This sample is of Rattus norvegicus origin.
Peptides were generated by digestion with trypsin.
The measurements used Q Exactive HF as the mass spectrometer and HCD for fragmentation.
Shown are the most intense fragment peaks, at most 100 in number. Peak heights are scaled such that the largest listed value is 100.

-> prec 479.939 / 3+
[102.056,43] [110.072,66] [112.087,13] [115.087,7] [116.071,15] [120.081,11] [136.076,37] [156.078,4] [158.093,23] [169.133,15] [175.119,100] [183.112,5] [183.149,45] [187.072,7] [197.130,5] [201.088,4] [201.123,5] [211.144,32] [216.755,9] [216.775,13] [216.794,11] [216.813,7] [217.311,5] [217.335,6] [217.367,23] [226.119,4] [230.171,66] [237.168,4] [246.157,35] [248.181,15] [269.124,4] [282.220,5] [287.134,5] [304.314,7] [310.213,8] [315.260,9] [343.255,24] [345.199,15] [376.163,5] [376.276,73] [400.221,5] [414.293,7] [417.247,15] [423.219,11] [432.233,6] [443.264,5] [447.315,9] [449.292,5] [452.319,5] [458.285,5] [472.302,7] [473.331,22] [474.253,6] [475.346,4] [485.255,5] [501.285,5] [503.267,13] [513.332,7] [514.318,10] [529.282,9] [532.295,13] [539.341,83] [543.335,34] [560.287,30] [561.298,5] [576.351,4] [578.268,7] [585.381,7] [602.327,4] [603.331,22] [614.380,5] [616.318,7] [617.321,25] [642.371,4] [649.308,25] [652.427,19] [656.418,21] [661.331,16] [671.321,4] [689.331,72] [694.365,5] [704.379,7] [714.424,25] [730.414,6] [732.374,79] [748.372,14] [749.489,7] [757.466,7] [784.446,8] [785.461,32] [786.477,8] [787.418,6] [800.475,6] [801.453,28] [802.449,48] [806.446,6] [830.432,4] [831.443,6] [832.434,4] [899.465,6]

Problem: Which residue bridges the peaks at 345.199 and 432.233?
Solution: Between the peaks lies a gap of 87.034, matching serine (S), for which the residue mass is 87.032.

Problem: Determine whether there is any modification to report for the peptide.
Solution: Yes. What should be reported: a TMT 6/10/11-plex tag on the N-terminus and a TMT 6/10/11-plex tag on K9.

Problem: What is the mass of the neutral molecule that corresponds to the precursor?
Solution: Take the m/z, subtract 1.00728, multiply what remains by 3, and you get 1436.795 Da.

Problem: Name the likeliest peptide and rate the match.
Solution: [TMT6plex]-DSAGEPLYK[TMT6plex] (prob. 99%)

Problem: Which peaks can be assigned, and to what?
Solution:
* 102.056 = imm. E
* 136.076 = imm. Y
* 230.171 = intact tag
* 345.199 = b1
* 376.276 = y1
* 432.233 = b2
* 485.255 = b3-H2O
* 503.267 = b3
* 532.295 = a4
* 539.341 = y2
* 560.287 = b4
* 652.427 = y3
* 671.321 = b5-H2O
* 689.331 = b5
* 749.489 = y4
* 899.465 = b7

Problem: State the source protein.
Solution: Plexin-B2 (Plxnb2, A6K7K6), residues 1418 to 1426.

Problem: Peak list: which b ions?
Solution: b1, b2, b3, b4, b5 and b7.